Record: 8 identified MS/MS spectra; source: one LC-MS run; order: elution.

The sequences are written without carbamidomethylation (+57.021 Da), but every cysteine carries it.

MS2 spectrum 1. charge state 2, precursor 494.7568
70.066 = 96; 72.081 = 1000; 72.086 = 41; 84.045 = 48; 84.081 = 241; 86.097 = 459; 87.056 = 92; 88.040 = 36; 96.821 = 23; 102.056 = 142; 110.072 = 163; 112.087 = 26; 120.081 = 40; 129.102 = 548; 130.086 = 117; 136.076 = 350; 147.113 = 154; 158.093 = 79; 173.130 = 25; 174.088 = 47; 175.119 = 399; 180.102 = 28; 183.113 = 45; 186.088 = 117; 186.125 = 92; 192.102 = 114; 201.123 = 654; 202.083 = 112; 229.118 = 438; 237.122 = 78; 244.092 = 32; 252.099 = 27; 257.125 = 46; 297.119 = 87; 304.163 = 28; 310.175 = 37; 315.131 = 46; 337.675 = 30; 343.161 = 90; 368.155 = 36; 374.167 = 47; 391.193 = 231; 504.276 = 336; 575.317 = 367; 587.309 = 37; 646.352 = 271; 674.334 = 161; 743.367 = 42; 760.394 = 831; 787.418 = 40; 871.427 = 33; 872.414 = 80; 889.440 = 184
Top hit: VENAALSER
Estimated confidence: firm
Elemental formula: C40H69N13O16
Bond coverage: 8 of 8
Taxon: Dreissena polymorpha
Annotation: [(72.081, "imm V"), (84.045, "imm E-H2O"), (86.097, "imm L/I"), (87.056, "imm N"), (102.056, "imm E"), (112.087, "imm R-NH3"), (158.093, "y1-NH3"), (175.119, "y1"), (186.088, "int(NA)"), (201.123, "a2"), (229.118, "b2"), (244.092, "int(EN)"), (257.125, "int(NAA)"), (297.119, "int(ENA-H2O)"), (304.163, "y2"), (315.131, "int(ENA)"), (343.161, "b3"), (374.167, "y3-NH3"), (391.193, "y3"), (504.276, "y4"), (575.317, "y5"), (646.352, "y6"), (743.367, "y7-NH3"), (760.394, "y7"), (871.427, "y8-H2O"), (872.414, "y8-NH3"), (889.440, "y8")]

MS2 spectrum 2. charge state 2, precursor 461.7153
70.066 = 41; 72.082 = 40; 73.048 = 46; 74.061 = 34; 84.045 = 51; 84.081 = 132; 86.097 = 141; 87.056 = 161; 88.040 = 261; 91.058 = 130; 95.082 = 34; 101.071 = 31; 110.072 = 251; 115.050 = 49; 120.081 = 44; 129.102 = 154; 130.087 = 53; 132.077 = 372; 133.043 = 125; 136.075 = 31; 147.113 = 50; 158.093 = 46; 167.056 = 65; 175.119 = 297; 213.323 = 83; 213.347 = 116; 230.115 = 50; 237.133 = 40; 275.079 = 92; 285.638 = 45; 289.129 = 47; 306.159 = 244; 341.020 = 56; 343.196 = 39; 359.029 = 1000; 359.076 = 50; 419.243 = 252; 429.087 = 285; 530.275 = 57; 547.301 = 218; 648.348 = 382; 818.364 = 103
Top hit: NCTQIMR
Estimated confidence: firm
Elemental formula: C35H63N13O12S2
Bond coverage: 5 of 6
Taxon: Dreissena polymorpha
Annotation: [(74.061, "imm T"), (84.045, "imm Q-NH3"), (86.097, "imm L/I"), (87.056, "a1"), (101.071, "imm Q"), (133.043, "imm C(cam)"), (158.093, "y1-NH3"), (175.119, "y1"), (275.079, "b2"), (289.129, "y2-NH3"), (306.159, "y2"), (343.196, "int(TQI)"), (419.243, "y3"), (530.275, "y4-NH3"), (547.301, "y4"), (648.348, "y5")]

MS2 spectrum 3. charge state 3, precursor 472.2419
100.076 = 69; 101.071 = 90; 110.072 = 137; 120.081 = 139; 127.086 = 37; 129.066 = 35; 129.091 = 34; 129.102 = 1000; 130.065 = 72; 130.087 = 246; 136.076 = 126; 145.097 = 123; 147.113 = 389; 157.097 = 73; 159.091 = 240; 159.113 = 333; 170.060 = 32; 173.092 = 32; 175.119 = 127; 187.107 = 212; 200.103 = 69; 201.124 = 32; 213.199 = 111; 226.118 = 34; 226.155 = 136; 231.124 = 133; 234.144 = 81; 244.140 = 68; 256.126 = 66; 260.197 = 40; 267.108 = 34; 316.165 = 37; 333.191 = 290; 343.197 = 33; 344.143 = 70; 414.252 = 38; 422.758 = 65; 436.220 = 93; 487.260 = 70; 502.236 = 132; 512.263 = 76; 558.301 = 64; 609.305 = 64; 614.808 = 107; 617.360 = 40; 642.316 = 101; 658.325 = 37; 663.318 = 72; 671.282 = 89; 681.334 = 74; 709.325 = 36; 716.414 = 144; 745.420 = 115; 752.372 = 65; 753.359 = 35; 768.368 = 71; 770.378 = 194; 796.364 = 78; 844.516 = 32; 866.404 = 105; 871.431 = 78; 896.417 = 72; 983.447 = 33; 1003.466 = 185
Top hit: VSPKHEQFEWK
Estimated confidence: firm
Elemental formula: C66H95N17O18
Bond coverage: 7 of 10
Annotation: [(101.071, "imm Q"), (110.072, "imm H"), (120.081, "imm F"), (129.102, "y1-H2O"), (130.087, "y1-NH3"), (147.113, "y1"), (159.091, "imm W"), (159.113, "a2"), (187.107, "b2"), (316.165, "y2-NH3"), (333.191, "y2"), (502.236, "y7^2"), (609.305, "y4"), (614.808, "y9^2"), (658.325, "y10^2"), (866.404, "y6"), (1003.466, "y7")]

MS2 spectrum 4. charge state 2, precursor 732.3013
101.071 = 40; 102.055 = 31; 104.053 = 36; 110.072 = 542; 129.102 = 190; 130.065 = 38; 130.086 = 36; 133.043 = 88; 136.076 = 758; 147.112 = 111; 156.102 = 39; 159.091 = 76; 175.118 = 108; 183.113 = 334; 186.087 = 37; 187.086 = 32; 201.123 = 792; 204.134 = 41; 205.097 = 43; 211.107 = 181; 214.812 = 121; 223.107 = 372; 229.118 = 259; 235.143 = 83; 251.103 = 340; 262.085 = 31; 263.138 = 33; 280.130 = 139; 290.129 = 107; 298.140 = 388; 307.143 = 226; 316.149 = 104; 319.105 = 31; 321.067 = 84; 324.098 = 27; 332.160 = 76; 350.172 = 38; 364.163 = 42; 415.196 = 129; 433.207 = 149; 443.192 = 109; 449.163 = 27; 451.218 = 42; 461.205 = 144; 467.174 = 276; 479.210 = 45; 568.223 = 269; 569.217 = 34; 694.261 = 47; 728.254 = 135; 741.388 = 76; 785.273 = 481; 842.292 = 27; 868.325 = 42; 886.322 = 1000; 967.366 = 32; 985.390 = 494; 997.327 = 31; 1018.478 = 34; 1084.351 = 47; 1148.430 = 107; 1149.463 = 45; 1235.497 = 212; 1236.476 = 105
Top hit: EVSYVTSCACCK
Estimated confidence: firm
Elemental formula: C58H94N16O22S3
Bond coverage: 8 of 11
Taxon: Dreissena polymorpha
Annotation: [(102.055, "a1"), (129.102, "y1-H2O"), (130.086, "y1-NH3"), (133.043, "imm C(cam)"), (136.076, "imm Y"), (147.112, "y1"), (201.123, "a2"), (211.107, "b2-H2O"), (223.107, "int(SY-CO)"), (229.118, "b2"), (235.143, "int(YV-CO)"), (251.103, "int(SY)"), (263.138, "int(YV)"), (298.140, "b3-H2O"), (307.143, "y2"), (316.149, "b3"), (319.105, "int(SCA)"), (321.067, "int(CC)"), (332.160, "int(VSY-H2O)"), (350.172, "int(VSY)"), (449.163, "y3-H2O"), (451.218, "a4"), (461.205, "b4-H2O"), (467.174, "y3"), (479.210, "b4"), (785.273, "y6"), (886.322, "y7"), (985.390, "y8")]

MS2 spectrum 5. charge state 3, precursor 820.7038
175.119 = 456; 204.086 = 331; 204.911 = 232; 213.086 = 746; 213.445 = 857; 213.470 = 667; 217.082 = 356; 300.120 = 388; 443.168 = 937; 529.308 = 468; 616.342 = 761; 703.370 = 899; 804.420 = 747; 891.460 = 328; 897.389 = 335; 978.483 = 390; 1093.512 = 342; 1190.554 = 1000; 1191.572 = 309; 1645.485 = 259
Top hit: NAPGCQPISEDTPDSSTSSGPTVR
Estimated confidence: good
Elemental formula: C98H158N30O42S
Bond coverage: 9 of 23
Taxon: Dreissena polymorpha
Annotation: [(175.119, "y1"), (213.086, "int(PD)"), (217.082, "int(SE)"), (300.120, "int(PDS)"), (443.168, "int(PGCQ)"), (529.308, "y5"), (616.342, "y6"), (703.370, "y7"), (804.420, "y8"), (891.460, "y9"), (978.483, "y10"), (1093.512, "y11"), (1190.554, "y12")]

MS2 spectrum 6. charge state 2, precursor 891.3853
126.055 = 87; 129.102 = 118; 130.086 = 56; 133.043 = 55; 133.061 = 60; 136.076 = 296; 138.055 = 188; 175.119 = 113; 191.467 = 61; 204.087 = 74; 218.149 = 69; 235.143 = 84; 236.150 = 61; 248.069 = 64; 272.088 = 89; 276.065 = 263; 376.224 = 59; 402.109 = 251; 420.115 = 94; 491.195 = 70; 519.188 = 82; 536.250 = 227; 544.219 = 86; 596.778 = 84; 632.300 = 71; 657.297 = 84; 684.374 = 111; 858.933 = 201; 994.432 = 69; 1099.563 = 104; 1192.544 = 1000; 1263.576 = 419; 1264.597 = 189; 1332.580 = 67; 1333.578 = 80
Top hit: DCSGVAPTCNAICASAK
Estimated confidence: firm
Elemental formula: C69H116N22O27S3
Bond coverage: 8 of 16
Taxon: Dreissena polymorpha
Annotation: [(129.102, "y1-H2O"), (130.086, "y1-NH3"), (133.043, "imm C(cam)"), (218.149, "y2"), (248.069, "a2"), (276.065, "b2"), (376.224, "y4"), (402.109, "b4-H2O"), (420.115, "b4"), (491.195, "a5"), (519.188, "b5"), (536.250, "y5"), (544.219, "int(PTCNA)"), (596.778, "y11^2"), (632.300, "y12^2"), (994.432, "y9"), (1192.544, "y11"), (1263.576, "y12")]

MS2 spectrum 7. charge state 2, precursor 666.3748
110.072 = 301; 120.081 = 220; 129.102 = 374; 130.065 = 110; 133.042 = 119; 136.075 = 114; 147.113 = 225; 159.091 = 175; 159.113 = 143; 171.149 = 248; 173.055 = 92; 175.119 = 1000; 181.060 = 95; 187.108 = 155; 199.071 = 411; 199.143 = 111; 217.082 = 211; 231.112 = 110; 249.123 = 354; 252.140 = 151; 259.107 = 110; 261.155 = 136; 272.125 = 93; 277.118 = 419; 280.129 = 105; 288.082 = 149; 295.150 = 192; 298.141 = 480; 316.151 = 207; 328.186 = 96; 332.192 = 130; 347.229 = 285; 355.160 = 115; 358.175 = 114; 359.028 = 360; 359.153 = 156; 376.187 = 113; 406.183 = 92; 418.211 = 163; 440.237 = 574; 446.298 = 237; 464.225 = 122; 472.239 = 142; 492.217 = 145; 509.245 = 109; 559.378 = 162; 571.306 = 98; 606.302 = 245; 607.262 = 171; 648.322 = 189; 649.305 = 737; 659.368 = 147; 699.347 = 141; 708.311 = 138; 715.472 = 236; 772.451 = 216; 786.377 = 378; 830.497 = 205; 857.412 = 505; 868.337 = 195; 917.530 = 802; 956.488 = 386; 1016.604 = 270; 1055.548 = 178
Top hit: ESVVSDGVIVSIK
Estimated confidence: firm
Elemental formula: C58H102N14O21
Bond coverage: 9 of 12
Taxon: Dreissena polymorpha
Annotation: [(129.102, "y1-H2O"), (147.113, "y1"), (199.071, "b2-H2O"), (217.082, "b2"), (272.125, "int(DGV)"), (298.141, "b3-H2O"), (316.151, "b3"), (347.229, "y3"), (359.153, "int(VSDG)"), (446.298, "y4"), (559.378, "y5"), (715.472, "y7"), (830.497, "y8"), (917.530, "y9"), (1016.604, "y10")]

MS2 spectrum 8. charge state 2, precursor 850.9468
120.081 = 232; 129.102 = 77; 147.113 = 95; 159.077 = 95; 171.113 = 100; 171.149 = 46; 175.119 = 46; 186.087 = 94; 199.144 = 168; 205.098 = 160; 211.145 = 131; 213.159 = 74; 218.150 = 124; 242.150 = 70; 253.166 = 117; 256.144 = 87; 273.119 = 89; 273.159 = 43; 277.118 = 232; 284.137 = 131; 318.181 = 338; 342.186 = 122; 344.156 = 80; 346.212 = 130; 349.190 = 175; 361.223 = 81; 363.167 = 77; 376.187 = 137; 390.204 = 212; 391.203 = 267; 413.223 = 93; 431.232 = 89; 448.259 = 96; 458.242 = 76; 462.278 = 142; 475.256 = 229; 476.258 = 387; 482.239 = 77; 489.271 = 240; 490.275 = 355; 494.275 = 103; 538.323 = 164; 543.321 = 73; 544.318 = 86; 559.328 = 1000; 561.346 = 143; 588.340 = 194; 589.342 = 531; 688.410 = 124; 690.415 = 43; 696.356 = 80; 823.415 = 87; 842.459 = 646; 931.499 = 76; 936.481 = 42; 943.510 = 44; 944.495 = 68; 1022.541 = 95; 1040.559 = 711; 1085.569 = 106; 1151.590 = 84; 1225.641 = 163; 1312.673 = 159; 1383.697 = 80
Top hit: FGIASGQPTPWPLMAK
Estimated confidence: firm
Elemental formula: C80H121N19O20S
Bond coverage: 12 of 15
Annotation: [(120.081, "imm F"), (129.102, "y1-H2O"), (147.113, "y1"), (159.077, "int(AS)"), (171.113, "int(GI)"), (186.087, "int(GQ)"), (205.098, "b2"), (211.145, "int(PL)"), (218.150, "y2"), (242.150, "int(GIA)"), (256.144, "int(PW-CO)"), (273.119, "int(SGQ)"), (284.137, "int(PW)"), (318.181, "b3"), (342.186, "int(PLM)"), (344.156, "int(ASGQ)"), (349.190, "y3"), (413.223, "int(PLMA)"), (458.242, "b5-H2O"), (462.278, "y4"), (482.239, "int(PTPW)"), (494.275, "int(PWPL)"), (559.328, "y5"), (696.356, "int(PWPLMA)"), (842.459, "y7"), (943.510, "y8"), (1022.541, "y9-H2O"), (1040.559, "y9"), (1151.590, "y10-NH3"), (1225.641, "y11"), (1312.673, "y12"), (1383.697, "y13")]

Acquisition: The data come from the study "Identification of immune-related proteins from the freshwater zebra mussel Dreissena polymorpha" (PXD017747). Species of origin: Dreissena polymorpha. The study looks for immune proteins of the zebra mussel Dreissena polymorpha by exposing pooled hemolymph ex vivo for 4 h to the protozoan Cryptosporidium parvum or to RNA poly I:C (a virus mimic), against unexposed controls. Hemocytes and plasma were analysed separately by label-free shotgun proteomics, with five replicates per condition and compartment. Proteins were subjected to digestion with trypsin. MS used: Q Exactive HF.